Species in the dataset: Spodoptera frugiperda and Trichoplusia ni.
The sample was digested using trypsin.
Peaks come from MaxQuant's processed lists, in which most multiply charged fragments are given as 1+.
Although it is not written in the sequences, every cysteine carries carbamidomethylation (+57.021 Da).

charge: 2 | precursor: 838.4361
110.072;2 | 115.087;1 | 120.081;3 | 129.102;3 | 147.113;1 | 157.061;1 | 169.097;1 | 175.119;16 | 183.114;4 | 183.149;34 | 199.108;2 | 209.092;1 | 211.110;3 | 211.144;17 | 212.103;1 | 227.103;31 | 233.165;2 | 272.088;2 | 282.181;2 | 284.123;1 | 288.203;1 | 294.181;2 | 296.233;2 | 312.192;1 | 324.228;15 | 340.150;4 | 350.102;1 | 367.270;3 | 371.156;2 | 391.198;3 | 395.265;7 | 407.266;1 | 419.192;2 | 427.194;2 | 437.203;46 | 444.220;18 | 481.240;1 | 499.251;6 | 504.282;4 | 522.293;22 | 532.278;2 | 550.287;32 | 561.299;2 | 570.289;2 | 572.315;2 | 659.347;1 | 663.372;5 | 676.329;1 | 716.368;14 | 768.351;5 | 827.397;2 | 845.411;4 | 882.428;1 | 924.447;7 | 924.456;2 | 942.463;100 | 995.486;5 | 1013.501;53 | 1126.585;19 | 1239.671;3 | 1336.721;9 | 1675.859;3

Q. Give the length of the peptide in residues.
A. Length: 16 residues.

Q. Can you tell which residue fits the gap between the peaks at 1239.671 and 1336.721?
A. A gap of 97.050 fits proline (P), residue mass 97.053.

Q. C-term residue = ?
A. R (arginine).

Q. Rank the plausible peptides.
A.
1. (-17.03)-QVEPLLAPEGSKPGDR (very high, 99%)

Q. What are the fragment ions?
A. {"169.097": "int. AP", "175.119": "y1", "183.114": "a2", "183.149": "int. PL-CO", "199.108": "int. EP-CO", "209.092": "int. EP-H2O", "211.110": "b2", "211.144": "int. PL", "227.103": "int. EP", "282.181": "int. LAP", "284.123": "int. PEG", "324.228": "int. PLL", "340.150": "b3", "371.156": "int. PEGS", "395.265": "int. PLLA", "419.192": "b4-H2O", "427.194": "y4-NH3", "437.203": "b4", "444.220": "y4", "499.251": "int. PEGSK", "522.293": "a5", "532.278": "b5-H2O", "550.287": "b5", "572.315": "y5", "659.347": "y6", "663.372": "b6", "716.368": "y7", "827.397": "y8-H2O", "845.411": "y8", "924.456": "y9-H2O", "942.463": "y9", "995.486": "y10-H2O", "1013.501": "y10", "1126.585": "y11", "1239.671": "y12", "1336.721": "y13", "1675.859": "precursor"}